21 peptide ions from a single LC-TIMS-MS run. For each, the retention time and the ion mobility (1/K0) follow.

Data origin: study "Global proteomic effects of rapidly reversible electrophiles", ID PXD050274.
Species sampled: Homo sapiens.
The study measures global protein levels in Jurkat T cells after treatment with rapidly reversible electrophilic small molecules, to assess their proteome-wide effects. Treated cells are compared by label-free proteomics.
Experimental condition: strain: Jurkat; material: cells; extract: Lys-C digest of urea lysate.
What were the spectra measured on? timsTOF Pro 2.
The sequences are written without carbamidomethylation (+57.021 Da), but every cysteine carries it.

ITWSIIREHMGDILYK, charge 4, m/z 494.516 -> 1/K0 0.793, RT 39.6 min
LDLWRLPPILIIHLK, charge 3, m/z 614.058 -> 1/K0 0.893, RT 49.0 min
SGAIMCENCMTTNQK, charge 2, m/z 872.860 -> 1/K0 1.050, RT 23.2 min
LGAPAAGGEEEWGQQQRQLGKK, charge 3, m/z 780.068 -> 1/K0 0.969, RT 23.8 min
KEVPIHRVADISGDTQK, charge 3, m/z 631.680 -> 1/K0 0.842, RT 19.6 min
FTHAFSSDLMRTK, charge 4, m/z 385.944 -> 1/K0 0.715, RT 25.7 min
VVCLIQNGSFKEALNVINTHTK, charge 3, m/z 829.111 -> 1/K0 1.044, RT 39.3 min
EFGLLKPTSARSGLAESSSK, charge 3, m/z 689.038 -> 1/K0 0.939, RT 27.3 min
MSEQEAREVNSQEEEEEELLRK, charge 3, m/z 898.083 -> 1/K0 1.031, RT 27.3 min
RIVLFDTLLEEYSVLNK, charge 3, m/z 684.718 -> 1/K0 0.922, RT 49.6 min
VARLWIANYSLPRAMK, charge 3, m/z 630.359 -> 1/K0 0.888, RT 35.1 min
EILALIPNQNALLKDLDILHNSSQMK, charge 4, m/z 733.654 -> 1/K0 0.939, RT 47.9 min
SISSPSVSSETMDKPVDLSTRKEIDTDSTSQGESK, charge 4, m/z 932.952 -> 1/K0 1.055, RT 26.5 min
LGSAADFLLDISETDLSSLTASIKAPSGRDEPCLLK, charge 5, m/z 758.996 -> 1/K0 0.968, RT 53.7 min
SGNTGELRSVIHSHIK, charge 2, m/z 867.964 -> 1/K0 1.125, RT 22.4 min
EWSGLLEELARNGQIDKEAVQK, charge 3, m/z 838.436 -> 1/K0 1.042, RT 39.4 min
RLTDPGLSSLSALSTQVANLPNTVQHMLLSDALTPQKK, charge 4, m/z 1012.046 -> 1/K0 1.198, RT 52.9 min
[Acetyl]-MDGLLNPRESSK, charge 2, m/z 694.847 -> 1/K0 0.999, RT 33.2 min
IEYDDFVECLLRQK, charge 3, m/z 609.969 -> 1/K0 0.859, RT 43.5 min
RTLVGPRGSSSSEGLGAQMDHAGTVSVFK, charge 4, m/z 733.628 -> 1/K0 1.029, RT 28.1 min
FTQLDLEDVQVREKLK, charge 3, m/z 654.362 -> 1/K0 0.888, RT 31.3 min